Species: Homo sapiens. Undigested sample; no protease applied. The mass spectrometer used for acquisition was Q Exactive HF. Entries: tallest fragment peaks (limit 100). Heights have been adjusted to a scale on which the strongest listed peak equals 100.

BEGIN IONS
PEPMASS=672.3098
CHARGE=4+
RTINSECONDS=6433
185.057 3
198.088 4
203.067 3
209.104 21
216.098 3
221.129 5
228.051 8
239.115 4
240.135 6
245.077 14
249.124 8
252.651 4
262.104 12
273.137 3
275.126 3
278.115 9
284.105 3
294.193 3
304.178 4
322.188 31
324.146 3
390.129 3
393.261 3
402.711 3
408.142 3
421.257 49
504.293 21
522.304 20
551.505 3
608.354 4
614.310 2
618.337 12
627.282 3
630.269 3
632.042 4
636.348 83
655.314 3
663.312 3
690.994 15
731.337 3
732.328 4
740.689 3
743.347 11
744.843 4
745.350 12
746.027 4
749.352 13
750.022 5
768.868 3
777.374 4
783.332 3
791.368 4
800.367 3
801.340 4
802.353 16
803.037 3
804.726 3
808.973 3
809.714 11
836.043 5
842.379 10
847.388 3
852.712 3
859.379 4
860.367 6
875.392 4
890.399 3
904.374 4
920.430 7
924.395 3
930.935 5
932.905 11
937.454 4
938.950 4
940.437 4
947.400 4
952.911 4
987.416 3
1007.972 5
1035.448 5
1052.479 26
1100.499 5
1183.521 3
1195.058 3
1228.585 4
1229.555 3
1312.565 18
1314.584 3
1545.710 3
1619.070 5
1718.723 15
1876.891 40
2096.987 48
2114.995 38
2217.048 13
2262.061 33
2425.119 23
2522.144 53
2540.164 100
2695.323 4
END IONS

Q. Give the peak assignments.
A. [(262.104, "y2"), (947.400, "y7"), (875.392, "y13(2+)"), (932.905, "y14(2+)"), (421.257, "b4"), (522.304, "b5"), (636.348, "b6"), (937.454, "b8"), (1052.479, "b9"), (1183.521, "b10"), (1312.565, "b11"), (777.374, "b13(2+)"), (1876.891, "b15"), (938.950, "b15(2+)"), (2114.995, "b17"), (2262.061, "b18"), (2425.119, "b19"), (245.077, "y2-NH3"), (408.142, "y3-NH3"), (743.347, "y11-H2O(2+)"), (924.395, "y14-NH3(2+)"), (504.293, "b5-H2O"), (252.651, "b5-H2O(2+)"), (618.337, "b6-H2O"), (402.711, "b7-H2O(2+)"), (920.430, "b8-NH3"), (1035.448, "b9-NH3"), (768.868, "b13-NH3(2+)"), (2096.987, "b17-H2O"), (2522.144, "b20-NH3"), (393.261, "a4"), (608.354, "a6"), (198.088, "internal-TN-H2O"), (216.098, "internal-TN"), (221.129, "internal-TF-CO"), (239.115, "internal-HT"), (249.124, "internal-TF"), (275.126, "internal-HH"), (278.115, "internal-YN"), (324.146, "internal-WH")]

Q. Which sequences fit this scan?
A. HGIITNWDDMEKIWHHTFYNE
Match confidence: secure

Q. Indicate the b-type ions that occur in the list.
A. b4, b5, b6, b8, b9, b10, b11, b13, b15, b17, b18 and b19.